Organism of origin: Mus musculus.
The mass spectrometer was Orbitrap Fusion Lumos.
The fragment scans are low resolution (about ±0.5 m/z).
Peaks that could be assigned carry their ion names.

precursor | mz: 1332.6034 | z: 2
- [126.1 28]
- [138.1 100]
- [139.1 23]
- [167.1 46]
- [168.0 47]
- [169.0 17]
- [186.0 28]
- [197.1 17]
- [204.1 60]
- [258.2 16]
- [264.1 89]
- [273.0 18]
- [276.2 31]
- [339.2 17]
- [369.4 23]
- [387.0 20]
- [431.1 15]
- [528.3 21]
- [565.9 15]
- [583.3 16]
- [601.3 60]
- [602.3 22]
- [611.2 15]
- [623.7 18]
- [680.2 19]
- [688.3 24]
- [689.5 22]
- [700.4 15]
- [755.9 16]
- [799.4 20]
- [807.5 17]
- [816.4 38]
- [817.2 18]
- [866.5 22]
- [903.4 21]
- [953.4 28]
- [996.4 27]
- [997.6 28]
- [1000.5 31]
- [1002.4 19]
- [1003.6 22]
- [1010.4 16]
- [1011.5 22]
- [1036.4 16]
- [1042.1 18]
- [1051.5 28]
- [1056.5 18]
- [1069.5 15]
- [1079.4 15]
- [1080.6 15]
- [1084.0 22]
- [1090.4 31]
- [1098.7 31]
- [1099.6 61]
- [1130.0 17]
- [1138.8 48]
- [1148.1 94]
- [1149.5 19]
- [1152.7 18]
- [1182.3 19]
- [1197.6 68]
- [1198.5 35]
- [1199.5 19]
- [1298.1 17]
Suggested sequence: no reliable match